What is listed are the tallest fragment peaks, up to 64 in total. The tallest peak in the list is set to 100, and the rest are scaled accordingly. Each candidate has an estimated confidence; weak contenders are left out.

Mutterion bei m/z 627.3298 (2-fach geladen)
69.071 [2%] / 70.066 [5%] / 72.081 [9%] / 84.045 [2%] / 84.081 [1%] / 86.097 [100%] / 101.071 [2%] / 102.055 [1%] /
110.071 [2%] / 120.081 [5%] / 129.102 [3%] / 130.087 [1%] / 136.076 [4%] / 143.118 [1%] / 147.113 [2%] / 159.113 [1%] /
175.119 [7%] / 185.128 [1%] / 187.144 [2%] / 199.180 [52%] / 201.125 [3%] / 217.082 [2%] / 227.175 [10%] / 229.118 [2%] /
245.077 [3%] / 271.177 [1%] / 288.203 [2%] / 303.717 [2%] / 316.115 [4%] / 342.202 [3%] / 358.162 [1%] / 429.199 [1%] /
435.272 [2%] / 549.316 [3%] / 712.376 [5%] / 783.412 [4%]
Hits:
* LIDEAYNFIR (near certain, 99%)
PTMs: none; Calculated monoisotopic mass: 1252.6452 Da; Precursor error: -0.1 ppm; Cleavages seen: 8 of 9; Organism: Fructobacillus tropaeoli; Measured neutral mass: 1252.645 Da; Residues whose order the peaks leave open: none
What each peak is:
69.071 [2%] ? / 70.066 [5%] ? / 72.081 [9%] ? / 84.045 [2%] E-18 immonium / 84.081 [1%] ? / 86.097 [100%] L/I immonium / 101.071 [2%] ? / 102.055 [1%] E immonium /
110.071 [2%] ? / 120.081 [5%] F immonium / 129.102 [3%] ? / 130.087 [1%] ? / 136.076 [4%] Y immonium / 143.118 [1%] ? / 147.113 [2%] ? / 159.113 [1%] ? /
175.119 [7%] y1 / 185.128 [1%] ? / 187.144 [2%] ? / 199.180 [52%] a2 / 201.125 [3%] internal ID-28 / 217.082 [2%] internal DE-28 / 227.175 [10%] b2 / 229.118 [2%] internal ID /
245.077 [3%] internal DE / 271.177 [1%] y2-17 / 288.203 [2%] y2 / 303.717 [2%] ? / 316.115 [4%] internal DEA / 342.202 [3%] b3 / 358.162 [1%] internal IDE / 429.199 [1%] internal IDEA /
435.272 [2%] y3 / 549.316 [3%] y4 / 712.376 [5%] y5 / 783.412 [4%] y6

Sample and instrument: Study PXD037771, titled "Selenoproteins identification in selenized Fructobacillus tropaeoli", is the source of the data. Organism of origin: Fructobacillus tropaeoli. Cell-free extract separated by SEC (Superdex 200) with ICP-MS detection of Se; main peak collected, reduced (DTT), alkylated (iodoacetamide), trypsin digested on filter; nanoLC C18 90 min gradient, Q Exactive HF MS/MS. Conditions of this sample: strain: CRL 2034; material: cell-free extract; medium: MRSf; time: 24 h growth; extract: size-exclusion chromatography selenium peak fraction, trypsin digest. Proteolysis was carried out with trypsin. The peptide ions were fragmented by HCD; the mass spectrometer was Q Exactive HF.